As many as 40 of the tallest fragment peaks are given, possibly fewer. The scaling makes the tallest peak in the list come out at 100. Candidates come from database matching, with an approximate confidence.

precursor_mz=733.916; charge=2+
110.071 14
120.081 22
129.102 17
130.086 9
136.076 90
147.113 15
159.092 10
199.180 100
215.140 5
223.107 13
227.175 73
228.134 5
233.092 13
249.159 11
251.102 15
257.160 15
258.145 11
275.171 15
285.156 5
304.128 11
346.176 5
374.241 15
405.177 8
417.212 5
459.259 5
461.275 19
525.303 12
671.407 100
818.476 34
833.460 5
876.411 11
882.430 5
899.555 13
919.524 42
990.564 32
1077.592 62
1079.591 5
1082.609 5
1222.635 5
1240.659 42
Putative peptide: LLYSATFPLSVQK - near certain, 99%
PTMs: none | Calculated mass: 1465.8181 Da | From protein: Probable ATP-dependent RNA helicase DDX6 (DDX6, P26196) | Position in protein: 274-286 | Protein's organism: Homo sapiens | Residues the ladder does not order: P8-L9
Fragment ions:
| m/z | ion |
|---|---|
| 120.081 | immonium F |
| 129.102 | y1-H2O+ |
| 130.086 | y1-NH3+ |
| 136.076 | immonium Y |
| 147.113 | y1+ |
| 199.180 | a2+ |
| 223.107 | internal-YS-CO |
| 227.175 | b2+ |
| 228.134 | internal-VQ |
| 233.092 | internal-YS-H2O |
| 251.102 | internal-YS |
| 257.160 | y2-H2O+ |
| 258.145 | y2-NH3+ |
| 275.171 | y2+ |
| 346.176 | internal-TFP |
| 374.241 | y3+ |
| 417.212 | internal-ATFP |
| 459.259 | b4-H2O+ |
| 461.275 | y4+ |
| 525.303 | internal-PLSVQ |
| 671.407 | y6+ |
| 818.476 | y7+ |
| 919.524 | y8+ |
| 990.564 | y9+ |
| 1077.592 | y10+ |
| 1222.635 | y11-H2O+ |
| 1240.659 | y11+ |

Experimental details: Species: Homo sapiens. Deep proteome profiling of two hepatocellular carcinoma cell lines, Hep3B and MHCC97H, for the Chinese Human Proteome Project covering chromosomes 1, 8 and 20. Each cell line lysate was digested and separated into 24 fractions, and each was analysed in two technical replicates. Sample details: run type: fraction series; strain: Hep3B; material: cells; health: hepatocellular carcinoma; method: Q Exactive, data-dependent LC-MS/MS; fraction: fraction 19. Fragmentation | HCD.